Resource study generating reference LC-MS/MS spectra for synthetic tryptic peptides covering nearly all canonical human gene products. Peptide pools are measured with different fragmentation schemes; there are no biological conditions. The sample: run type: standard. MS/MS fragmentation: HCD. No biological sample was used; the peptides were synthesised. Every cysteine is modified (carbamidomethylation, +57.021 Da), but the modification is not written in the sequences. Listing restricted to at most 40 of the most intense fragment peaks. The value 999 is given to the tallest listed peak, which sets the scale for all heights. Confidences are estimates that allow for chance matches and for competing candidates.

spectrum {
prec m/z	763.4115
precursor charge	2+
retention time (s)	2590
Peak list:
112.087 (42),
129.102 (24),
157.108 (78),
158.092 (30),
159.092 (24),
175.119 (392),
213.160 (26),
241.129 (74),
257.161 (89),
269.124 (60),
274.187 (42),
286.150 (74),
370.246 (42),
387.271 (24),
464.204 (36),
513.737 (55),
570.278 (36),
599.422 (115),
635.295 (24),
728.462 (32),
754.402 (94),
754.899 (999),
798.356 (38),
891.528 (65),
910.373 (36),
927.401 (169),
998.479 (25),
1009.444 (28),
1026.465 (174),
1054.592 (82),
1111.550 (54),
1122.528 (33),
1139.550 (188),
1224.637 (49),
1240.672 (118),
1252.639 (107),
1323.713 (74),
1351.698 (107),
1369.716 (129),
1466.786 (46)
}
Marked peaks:
- 175.12: y(1)
- 274.19: y(2)
- 387.27: y(3)
- 599.42: y(5)
- 728.46: y(6)
- 891.53: y(7)
- 1054.59: y(8)
- 1240.67: y(9)
- 1369.72: y(10)
- 286.15: b(2)
- 635.30: b(4)
- 798.36: b(5)
- 927.40: b(6)
- 464.20: b(6)++
- 1026.47: b(7)
- 513.74: b(7)++
- 1139.55: b(8)
- 570.28: b(8)++
- 1252.64: b(9)
- 1351.70: b(10)
- 157.11: y(1)-H2O
- 158.09: y(1)-NH3
- 257.16: y(2)-NH3
- 370.25: y(3)-NH3
- 269.12: b(2)-NH3
- 910.37: b(6)-NH3
- 1009.44: b(7)-NH3
- 1122.53: b(8)-NH3
- 1111.55: a(8)
- 1224.64: a(9)
- 1323.71: a(10)
- 754.40: precursor-H2O++
- 754.90: precursor-NH3++
- 213.16: internal VI
- 112.09: R-NH3 immonium
- 159.09: W immonium
Sequence: REWYYEVIIVR - very high
Modified residues: none; Share of listed intensity explained: 96%; Bond coverage: 10 of 10; Observed mass: 1524.808 Da